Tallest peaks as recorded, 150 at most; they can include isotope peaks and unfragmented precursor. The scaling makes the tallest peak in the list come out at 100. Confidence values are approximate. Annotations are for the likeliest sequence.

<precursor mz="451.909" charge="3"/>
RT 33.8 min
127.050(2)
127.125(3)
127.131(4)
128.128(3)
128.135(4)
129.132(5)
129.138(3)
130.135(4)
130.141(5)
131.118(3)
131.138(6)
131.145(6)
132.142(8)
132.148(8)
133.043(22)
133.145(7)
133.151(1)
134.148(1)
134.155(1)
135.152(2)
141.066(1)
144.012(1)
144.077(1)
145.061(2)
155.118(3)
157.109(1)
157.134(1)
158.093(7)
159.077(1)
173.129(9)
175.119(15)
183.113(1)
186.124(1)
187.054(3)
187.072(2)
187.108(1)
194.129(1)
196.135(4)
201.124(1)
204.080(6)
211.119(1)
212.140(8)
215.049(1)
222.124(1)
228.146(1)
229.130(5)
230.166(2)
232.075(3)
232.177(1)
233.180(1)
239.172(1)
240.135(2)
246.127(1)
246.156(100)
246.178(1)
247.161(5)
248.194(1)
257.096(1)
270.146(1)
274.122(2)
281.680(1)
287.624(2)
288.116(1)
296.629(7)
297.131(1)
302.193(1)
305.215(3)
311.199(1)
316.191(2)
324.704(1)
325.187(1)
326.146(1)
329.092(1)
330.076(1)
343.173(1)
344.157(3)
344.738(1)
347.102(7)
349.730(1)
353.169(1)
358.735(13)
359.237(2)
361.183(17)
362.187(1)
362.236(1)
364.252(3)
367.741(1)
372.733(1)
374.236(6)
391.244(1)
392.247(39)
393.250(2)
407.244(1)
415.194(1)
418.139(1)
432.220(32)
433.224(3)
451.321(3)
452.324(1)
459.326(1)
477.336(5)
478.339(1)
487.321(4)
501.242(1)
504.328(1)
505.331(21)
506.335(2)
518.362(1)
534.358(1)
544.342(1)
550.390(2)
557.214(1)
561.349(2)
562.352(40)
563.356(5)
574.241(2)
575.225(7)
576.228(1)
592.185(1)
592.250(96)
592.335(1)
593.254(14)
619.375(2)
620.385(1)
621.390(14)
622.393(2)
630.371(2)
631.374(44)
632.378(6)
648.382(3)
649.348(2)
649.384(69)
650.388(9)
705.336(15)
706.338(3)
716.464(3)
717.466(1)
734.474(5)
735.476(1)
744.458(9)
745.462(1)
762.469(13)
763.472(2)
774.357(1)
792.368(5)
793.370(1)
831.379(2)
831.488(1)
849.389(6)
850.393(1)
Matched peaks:
- 127.050: internal GS-H2O
- 127.125: reporter ion
- 127.131: reporter ion
- 128.128: reporter ion
- 128.135: reporter ion
- 129.132: reporter ion
- 129.138: reporter ion
- 130.135: reporter ion
- 130.141: reporter ion
- 131.138: reporter ion
- 131.145: reporter ion
- 132.142: reporter ion
- 132.148: reporter ion
- 133.043: C(cam) immonium
- 133.145: reporter ion
- 133.151: reporter ion
- 134.148: reporter ion
- 134.155: reporter ion
- 135.152: reporter ion
- 145.061: internal GS
- 157.109: y1-H2O
- 158.093: y1-NH3
- 159.077: internal AD-CO
- 173.129: internal SL-CO
- 175.119: y1
- 183.113: internal SL-H2O
- 187.072: internal AD
- 201.124: internal SL
- 204.080: internal C[+57.0215]A-CO
- 228.146: y2-H2O
- 229.130: y2-NH3
- 232.075: internal C[+57.0215]A
- 246.127: internal LC[+57.0215]-CO
- 246.156: y2
- 247.161: y2 isotope
- 274.122: internal LC[+57.0215]
- 287.624: y5-H2O 2+
- 288.116: y5-NH3 2+
- 296.629: y5 2+
- 297.131: y5 2+ isotope
- 305.215: tag ion
- 343.173: y3-H2O
- 344.157: y3-NH3
- 347.102: internal C[+57.0215]AD
- 353.169: y6 2+
- 361.183: y3
- 362.187: y3 isotope
- 364.252: a1
- 392.247: b1
- 393.250: b1 isotope
- 415.194: y4-NH3
- 418.139: internal C[+57.0215]ADA
- 432.220: y4
- 433.224: y4 isotope
- 477.336: a2
- 478.339: a2 isotope
- 487.321: b2-H2O
- 505.331: b2
- 506.335: b2 isotope
- 534.358: a3
- 544.342: b3-H2O
- 562.352: b3
- 563.356: b3 isotope
- 574.241: y5-H2O
- 575.225: y5-NH3
- 576.228: y5-NH3 isotope
- 592.250: y5
- 593.254: y5 isotope
- 621.390: a4
- 622.393: a4 isotope
- 631.374: b4-H2O
- 632.378: b4-H2O isotope
- 649.384: b4
- 650.388: b4 isotope
- 705.336: y6
- 706.338: y6 isotope
- 734.474: a5
- 735.476: a5 isotope
- 744.458: b5-H2O
- 745.462: b5-H2O isotope
- 762.469: b5
- 763.472: b5 isotope
- 774.357: y7-H2O
- 792.368: y7
- 793.370: y7 isotope
- 831.379: y8-H2O
- 849.389: y8
- 850.393: y8 isotope
Candidate: [+304.2071]-SIGSLC[+57.0215]ADAR, probability 99%
PTMs: a TMTpro tag on the N-terminus and carbamidomethylation on C6; Molecular formula: C49[13C]7H97N15[15N]2O19S; Intensity explained: 88%; Bond coverage: 9 of 9; From protein: Myelin proteolipid protein (Plp1, P60202); Cleavage: one end was not made by the enzyme; Stretches of unproven order: none

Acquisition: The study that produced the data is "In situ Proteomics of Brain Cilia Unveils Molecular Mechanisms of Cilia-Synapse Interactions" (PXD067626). Taxon: Mus musculus. Sample conditions: extract: streptavidin-enriched biotinylated proteins; fraction: fraction 5. The proteins underwent trypsin digestion. The method of fragmentation was HCD.